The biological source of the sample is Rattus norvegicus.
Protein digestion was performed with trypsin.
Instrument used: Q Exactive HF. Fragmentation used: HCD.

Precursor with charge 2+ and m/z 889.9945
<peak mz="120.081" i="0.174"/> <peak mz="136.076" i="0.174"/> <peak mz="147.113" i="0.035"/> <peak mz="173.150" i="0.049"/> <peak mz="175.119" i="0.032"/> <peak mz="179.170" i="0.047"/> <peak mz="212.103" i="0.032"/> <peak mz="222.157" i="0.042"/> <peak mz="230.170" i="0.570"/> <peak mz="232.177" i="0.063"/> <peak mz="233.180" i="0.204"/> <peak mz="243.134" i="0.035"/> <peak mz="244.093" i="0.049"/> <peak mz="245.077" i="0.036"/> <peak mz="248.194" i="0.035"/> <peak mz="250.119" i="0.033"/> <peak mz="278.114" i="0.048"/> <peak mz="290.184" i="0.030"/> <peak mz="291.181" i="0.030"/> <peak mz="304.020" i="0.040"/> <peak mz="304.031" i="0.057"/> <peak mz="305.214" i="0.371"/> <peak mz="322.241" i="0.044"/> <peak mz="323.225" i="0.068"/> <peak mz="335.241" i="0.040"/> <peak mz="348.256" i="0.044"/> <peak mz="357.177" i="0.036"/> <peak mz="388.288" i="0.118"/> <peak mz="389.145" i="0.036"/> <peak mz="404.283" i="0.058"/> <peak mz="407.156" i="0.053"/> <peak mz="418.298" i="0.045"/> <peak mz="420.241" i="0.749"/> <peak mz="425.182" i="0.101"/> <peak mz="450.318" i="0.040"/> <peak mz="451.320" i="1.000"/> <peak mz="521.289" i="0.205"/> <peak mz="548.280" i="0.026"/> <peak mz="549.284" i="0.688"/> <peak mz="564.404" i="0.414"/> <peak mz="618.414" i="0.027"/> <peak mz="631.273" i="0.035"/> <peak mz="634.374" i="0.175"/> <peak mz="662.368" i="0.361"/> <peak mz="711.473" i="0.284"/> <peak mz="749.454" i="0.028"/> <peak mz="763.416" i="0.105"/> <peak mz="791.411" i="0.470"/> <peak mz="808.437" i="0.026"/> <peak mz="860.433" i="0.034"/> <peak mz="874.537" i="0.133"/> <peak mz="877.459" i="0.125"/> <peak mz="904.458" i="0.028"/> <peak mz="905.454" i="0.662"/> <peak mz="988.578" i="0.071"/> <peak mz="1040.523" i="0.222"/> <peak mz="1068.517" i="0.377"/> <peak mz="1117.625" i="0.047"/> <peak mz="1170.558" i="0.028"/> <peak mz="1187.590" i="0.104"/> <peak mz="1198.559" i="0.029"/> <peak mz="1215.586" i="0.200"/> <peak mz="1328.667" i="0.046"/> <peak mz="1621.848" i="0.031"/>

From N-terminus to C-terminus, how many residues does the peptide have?
The peptide has 9 residues.

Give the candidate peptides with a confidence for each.
[+304.2071]-DELENYFIK[+304.2071]
Estimated confidence: 0.99

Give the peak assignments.
120.081 Imm-F, 136.076 Imm-Y, 243.134 EL internal, 244.093 EN internal, 250.119 NY-CO internal, 278.114 NY internal, 305.214 tag ion, 357.177 LEN internal, 389.145 ENY-H2O internal, 407.156 ENY internal, 420.241 b1, 425.182 NYF internal, 451.320 y1, 521.289 a2, 549.284 b2, 564.404 y2, 634.374 a3, 662.368 b3, 711.473 y3, 763.416 a4, 791.411 b4, 874.537 y4, 877.459 a5, 905.454 b5, 988.578 y5, 1040.523 a6, 1068.517 b6, 1117.625 y6, 1187.590 a7, 1198.559 b7-NH3, 1215.586 b7, 1328.667 b8

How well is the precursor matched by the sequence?
Error -0.2 ppm vs. calculated m/z 889.9946.

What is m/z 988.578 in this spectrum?
The peak at m/z 988.578 is the ion y5, which here means the last 5 residues (NYFIK), charge 1+.

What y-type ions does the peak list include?
y1, y2, y3, y4, y5 and y6.

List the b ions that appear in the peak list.
b1, b2, b3, b4, b5, b6, b7 and b8.